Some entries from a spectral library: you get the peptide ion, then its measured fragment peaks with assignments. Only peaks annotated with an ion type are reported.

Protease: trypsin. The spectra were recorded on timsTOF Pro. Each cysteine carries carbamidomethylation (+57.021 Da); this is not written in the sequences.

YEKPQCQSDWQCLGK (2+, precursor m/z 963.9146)
m/z=293.11 intensity=132 label=b2 / m/z=421.20 intensity=486 label=b3 / m/z=477.24 intensity=257 label=y4 / m/z=517.20 intensity=97 label=int QSDW / m/z=560.22 intensity=95 label=b9-NH3^2+ /
m/z=605.30 intensity=232 label=y5 / m/z=646.32 intensity=106 label=b5 / m/z=696.30 intensity=90 label=y11-H2O^2+ / m/z=745.31 intensity=172 label=y12-NH3^2+ / m/z=753.82 intensity=643 label=y12^2+ /
m/z=754.32 intensity=1000 label=y12^2+ M+1 / m/z=791.38 intensity=963 label=y6 / m/z=806.34 intensity=262 label=b6 / m/z=817.86 intensity=407 label=y13^2+ / m/z=906.41 intensity=138 label=y7 /
m/z=934.41 intensity=120 label=b7 / m/z=954.91 intensity=161 label=p-H2O^2+ / m/z=955.41 intensity=658 label=p-NH3^2+ / m/z=993.44 intensity=163 label=y8 / m/z=1121.48 intensity=90 label=y9 /
m/z=1136.45 intensity=319 label=b9 / m/z=1281.53 intensity=136 label=y10 / m/z=1506.63 intensity=312 label=y12 / m/z=1507.64 intensity=352 label=y12 M+1
Certainty: very strong

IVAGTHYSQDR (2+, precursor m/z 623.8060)
m/z=442.26 intensity=101 label=b5 / m/z=473.20 intensity=229 label=y8-H2O^2+ / m/z=482.22 intensity=323 label=y8^2+ / m/z=505.23 intensity=437 label=y4 / m/z=508.73 intensity=116 label=y9-H2O^2+ /
m/z=517.73 intensity=608 label=y9^2+ / m/z=567.26 intensity=489 label=y10^2+ / m/z=614.80 intensity=89 label=p-H2O^2+ / m/z=668.29 intensity=1000 label=y5 / m/z=742.38 intensity=99 label=b7 /
m/z=805.34 intensity=833 label=y6 / m/z=889.38 intensity=97 label=y7-NH3 / m/z=906.41 intensity=141 label=y7 / m/z=963.41 intensity=467 label=y8 / m/z=1016.43 intensity=115 label=y9-H2O /
m/z=1034.45 intensity=776 label=y9 / m/z=1054.49 intensity=74 label=b10-H2O / m/z=1133.52 intensity=74 label=y10
Certainty: very strong